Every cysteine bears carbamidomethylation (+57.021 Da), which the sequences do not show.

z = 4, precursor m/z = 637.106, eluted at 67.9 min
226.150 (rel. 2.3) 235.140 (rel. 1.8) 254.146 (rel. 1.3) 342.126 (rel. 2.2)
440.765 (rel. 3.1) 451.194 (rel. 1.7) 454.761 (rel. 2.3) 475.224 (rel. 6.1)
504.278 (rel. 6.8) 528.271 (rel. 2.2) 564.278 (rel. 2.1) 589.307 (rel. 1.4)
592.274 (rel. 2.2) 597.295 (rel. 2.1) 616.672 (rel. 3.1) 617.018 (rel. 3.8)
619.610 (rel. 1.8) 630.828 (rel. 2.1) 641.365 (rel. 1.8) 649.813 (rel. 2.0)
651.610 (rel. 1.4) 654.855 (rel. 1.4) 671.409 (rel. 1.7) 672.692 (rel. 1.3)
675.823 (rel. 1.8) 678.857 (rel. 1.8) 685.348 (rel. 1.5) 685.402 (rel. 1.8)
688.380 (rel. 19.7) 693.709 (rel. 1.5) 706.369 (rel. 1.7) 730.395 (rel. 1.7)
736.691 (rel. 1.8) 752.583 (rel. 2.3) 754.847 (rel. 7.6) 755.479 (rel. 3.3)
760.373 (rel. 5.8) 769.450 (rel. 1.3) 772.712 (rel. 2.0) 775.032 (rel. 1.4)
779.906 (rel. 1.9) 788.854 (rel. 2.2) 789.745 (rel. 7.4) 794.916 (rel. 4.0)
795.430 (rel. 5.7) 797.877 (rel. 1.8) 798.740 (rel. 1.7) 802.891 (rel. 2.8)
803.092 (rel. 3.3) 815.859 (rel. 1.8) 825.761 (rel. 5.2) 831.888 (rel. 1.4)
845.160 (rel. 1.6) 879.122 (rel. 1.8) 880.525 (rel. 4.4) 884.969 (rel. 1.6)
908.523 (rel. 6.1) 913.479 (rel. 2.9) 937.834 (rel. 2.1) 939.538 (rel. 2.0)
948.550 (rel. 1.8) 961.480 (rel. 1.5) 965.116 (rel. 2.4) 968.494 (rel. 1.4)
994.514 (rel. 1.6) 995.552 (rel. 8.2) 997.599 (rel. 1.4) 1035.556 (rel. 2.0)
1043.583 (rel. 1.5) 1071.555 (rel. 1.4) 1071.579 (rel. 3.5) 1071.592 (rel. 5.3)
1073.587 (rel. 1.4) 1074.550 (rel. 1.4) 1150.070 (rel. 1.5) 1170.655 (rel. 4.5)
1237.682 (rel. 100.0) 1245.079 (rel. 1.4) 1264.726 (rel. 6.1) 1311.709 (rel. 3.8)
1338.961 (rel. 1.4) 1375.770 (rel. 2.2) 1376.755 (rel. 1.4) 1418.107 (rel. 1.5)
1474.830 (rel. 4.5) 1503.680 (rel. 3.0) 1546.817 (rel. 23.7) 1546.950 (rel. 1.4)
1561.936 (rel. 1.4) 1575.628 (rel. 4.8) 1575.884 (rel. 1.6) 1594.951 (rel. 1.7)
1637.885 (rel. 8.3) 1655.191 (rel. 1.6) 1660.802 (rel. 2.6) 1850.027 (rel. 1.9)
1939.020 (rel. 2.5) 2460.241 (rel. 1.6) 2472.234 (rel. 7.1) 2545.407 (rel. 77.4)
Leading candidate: IREELGPIYVPDEIHIVNTLPK (strong)
Chemical formula: C117H189N29O34
Intensity explained: 32%
Backbone bonds with an ion: 9 of 21
Source protein: Acetate--CoA ligase (CSP5_1989, A0A1N5WVT5)
Residues: 580-601
Protein's organism: Cuniculiplasma divulgatum
Neutral mass: 2544.395 Da
Peak identities: prec at 2545.41; y12^2 at 688.38; y14 at 1637.89; b8 at 908.52; b7 at 795.43; y13 at 1474.83; b10 at 1170.66; a8 at 880.53; b9 at 1071.58; y16^3 at 616.67; b8^2 at 454.76; b4 at 528.27; y12 at 1375.77; b18-H2O^2 at 1035.56; b5 at 641.37; y6 at 671.41; b19^3 at 730.40; a9 at 1043.58

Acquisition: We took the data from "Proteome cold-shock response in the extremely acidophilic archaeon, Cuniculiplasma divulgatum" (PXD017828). Source organism: Cuniculiplasma divulgatum. Cells bead-beaten in ammonium bicarbonate with protease inhibitors; RapiGest denaturation, DTT/iodoacetamide, overnight trypsin digestion; glycophosphorylase B standard spiked; nanoACQUITY UPLC with SYNAPT G2-Si label-free quantification. Sample details: strain: S5 (JCM 30642T); material: cells; medium: modified DSMZ medium 88. Protein cleavage by trypsin.